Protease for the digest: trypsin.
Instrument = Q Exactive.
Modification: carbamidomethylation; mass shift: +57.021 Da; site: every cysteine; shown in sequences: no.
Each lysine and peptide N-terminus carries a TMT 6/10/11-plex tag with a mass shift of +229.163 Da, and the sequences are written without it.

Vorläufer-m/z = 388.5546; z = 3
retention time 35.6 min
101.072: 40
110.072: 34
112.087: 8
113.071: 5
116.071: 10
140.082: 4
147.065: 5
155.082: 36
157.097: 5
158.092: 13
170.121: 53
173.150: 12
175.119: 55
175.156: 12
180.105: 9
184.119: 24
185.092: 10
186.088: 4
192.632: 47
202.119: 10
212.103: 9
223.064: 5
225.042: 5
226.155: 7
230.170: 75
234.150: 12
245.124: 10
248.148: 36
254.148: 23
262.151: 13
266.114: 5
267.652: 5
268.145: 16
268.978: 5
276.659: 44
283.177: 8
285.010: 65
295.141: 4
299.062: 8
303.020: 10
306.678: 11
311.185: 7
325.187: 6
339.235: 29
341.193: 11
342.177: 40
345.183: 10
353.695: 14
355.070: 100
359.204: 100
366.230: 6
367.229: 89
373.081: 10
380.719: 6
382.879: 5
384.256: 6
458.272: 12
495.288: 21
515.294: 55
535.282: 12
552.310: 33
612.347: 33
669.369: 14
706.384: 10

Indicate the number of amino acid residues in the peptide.
Residue count: 9.

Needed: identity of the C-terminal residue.
R, arginine.

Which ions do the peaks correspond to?
y1: 175.12
y2: 262.15
y3: 359.20
y3(2+): 180.11
y4: 458.27
y5: 515.29
y6: 612.35
y6(2+): 306.68
y7: 669.37
b1: 367.23
b1(2+): 184.12
b2: 495.29
b2(2+): 248.15
b3: 552.31
b3(2+): 276.66
b4(2+): 325.19
b5: 706.38
b5(2+): 353.70
y1-NH3: 158.09
y2-NH3: 245.12
y3-H2O: 341.19
y3-NH3: 342.18
b3-NH3: 535.28
b3-H2O(2+): 267.65
b3-NH3(2+): 268.15
b5-NH3(2+): 345.18
a1: 339.24
parent-NH3(3+): 382.88
int. GP: 155.08
int. GV: 157.10
int. PS: 185.09
int. QG: 186.09
int. GPG: 212.10
int. PGV: 254.15
immonium Q: 101.07
immonium H: 110.07
immonium R-NH3: 112.09
cleaved tag: 230.17

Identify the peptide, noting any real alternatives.
HQGPGVPSR (confidence 99%)

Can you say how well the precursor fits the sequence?
Error in ppm: +0.8 (calculated m/z 388.5543).

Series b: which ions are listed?
b1, b2, b3, b4 and b5.

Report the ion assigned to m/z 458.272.
You are looking at y4 at m/z 458.272, which corresponds to the last 4 residues (VPSR), charge 1+.

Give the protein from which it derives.
Ig lambda variable (A0A291NHB4), residues 78 to 86 (other genes whose proteins hold it: 3).